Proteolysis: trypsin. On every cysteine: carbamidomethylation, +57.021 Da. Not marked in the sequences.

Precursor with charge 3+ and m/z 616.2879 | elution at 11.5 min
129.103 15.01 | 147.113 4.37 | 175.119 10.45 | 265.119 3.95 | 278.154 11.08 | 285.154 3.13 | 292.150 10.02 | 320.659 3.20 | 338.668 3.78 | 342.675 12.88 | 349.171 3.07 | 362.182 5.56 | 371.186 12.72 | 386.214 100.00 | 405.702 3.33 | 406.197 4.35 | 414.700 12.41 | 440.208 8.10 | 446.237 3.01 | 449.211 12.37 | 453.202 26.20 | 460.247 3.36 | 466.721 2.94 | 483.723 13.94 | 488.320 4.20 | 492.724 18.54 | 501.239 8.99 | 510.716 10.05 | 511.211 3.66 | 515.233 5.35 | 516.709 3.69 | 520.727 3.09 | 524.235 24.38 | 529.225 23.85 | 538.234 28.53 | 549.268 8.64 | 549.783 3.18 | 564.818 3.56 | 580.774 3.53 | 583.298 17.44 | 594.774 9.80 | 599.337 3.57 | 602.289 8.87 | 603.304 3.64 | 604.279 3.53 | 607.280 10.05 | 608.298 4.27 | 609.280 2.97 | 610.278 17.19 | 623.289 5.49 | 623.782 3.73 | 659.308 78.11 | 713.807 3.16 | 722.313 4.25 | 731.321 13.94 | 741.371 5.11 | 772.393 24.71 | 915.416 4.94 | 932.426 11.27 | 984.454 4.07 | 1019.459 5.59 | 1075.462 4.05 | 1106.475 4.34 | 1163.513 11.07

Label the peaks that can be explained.
175.119 → y1
386.214 → y3
501.239 → y4
602.289 → y5
659.308 → y6
772.393 → y7
932.426 → y8
466.721 → y8 2+
1019.459 → y9
1106.475 → y10
1163.513 → y11
446.237 → b4
583.298 → b5
292.150 → b5 2+
342.675 → b6 2+
741.371 → b7
371.186 → b7 2+
414.700 → b8 2+
915.416 → b9
1075.462 → b10
538.234 → b10 2+
594.774 → b11 2+
623.289 → b12 2+
731.321 → b14 2+
623.782 → y12-H2O 2+
362.182 → b7-H2O 2+
405.702 → b8-H2O 2+
449.211 → b9-H2O 2+
529.225 → b10-H2O 2+
722.313 → b14-H2O 2+
610.278 → precursor-H2O 3+

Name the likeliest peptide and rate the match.
1. TRSTHTGSSCIGTDPNR (secure)